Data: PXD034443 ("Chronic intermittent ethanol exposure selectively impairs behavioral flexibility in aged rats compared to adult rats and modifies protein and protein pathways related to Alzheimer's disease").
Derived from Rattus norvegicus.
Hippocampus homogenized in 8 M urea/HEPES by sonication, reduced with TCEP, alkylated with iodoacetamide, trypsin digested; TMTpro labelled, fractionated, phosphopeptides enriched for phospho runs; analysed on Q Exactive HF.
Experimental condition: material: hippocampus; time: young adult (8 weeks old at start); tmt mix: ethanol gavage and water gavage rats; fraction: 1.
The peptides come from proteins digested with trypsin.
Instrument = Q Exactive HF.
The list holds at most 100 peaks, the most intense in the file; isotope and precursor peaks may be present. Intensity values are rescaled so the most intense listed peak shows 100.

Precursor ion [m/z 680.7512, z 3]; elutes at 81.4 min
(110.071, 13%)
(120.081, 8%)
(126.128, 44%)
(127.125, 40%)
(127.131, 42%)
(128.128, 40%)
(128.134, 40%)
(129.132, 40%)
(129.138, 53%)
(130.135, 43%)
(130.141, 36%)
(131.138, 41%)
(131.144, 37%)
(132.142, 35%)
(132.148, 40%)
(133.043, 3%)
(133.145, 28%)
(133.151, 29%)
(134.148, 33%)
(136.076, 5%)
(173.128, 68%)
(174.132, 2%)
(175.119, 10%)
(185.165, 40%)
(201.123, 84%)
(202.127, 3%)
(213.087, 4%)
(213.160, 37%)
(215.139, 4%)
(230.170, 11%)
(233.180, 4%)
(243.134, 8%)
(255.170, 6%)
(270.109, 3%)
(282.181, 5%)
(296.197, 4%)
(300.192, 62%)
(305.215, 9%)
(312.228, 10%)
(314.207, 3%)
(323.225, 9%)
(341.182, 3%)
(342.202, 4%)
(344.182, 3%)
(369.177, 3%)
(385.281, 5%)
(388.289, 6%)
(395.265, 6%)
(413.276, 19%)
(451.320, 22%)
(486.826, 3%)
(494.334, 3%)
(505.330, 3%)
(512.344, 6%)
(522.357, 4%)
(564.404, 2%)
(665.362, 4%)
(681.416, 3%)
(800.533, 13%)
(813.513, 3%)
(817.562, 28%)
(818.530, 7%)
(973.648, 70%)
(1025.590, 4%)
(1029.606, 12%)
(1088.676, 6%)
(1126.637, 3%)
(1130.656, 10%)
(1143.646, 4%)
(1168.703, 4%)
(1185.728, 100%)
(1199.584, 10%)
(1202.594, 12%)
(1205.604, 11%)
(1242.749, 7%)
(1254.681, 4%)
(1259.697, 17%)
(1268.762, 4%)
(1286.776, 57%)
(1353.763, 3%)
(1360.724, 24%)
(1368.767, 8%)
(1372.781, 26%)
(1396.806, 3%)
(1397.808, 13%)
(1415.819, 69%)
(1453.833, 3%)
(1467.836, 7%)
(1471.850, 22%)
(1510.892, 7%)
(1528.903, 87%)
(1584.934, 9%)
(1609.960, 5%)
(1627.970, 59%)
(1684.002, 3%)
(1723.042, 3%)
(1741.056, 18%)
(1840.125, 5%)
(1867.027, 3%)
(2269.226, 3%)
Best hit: TVVIVIETPDGVPIK(+304.21)R
Confidence: very high
PTMs: a TMTpro tag on K15
Molecular formula: C87[13C]7H163N21[15N]2O26
Calculated monoisotopic mass: 2039.2315 Da
Precursor error: +0.1 ppm
Intensity explained: 83%
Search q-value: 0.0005
Source protein: Complement C3 (C3, P01026)
Taxon: Rattus norvegicus
Residues whose order the peaks leave open: T1-V2, G11-V12, P13-K15
Peak assignments: y8 at 1185.728, y11 at 1528.903, b2 at 201.123, y6 at 973.648, y10 at 1415.819, a2 at 173.128, b3 at 300.192, y12 at 1627.970, y9 at 1286.776, tag reporter at 129.138, tag reporter at 126.128, tag reporter at 130.135, tag reporter at 127.131, tag reporter at 131.138, tag reporter at 128.134, tag reporter at 127.125, tag reporter at 128.128, tag reporter at 132.148, int. VI-CO at 185.165, tag reporter at 129.132, tag reporter at 131.144, int. VI at 213.160, tag reporter at 130.141, tag reporter at 132.142, tag reporter at 134.148, tag reporter at 133.151, tag reporter at 133.145, y4 at 817.562, b4 at 413.276, y13 at 1741.056, y4-NH3 at 800.533, y10-H2O at 1397.808, int. VVI at 312.228, y1 at 175.119, cleaved tag at 305.215, int. IE at 243.134, y11-H2O at 1510.892, b4-H2O at 395.265, y7 at 1088.676, b5 at 512.344, y12-H2O at 1609.960, a4 at 385.281, b3-H2O at 282.181, y14 at 1840.125, int. VIE at 342.202, y8-NH3 at 1168.703, int. PD at 213.087, int. IE-CO at 215.139, y9-H2O at 1268.762, b2 M+1 at 202.127, b5-H2O at 494.334, int. IET at 344.182, y13-H2O at 1723.042, int. PDGV at 369.177, int. PDG at 270.109, a2 M+1 at 174.132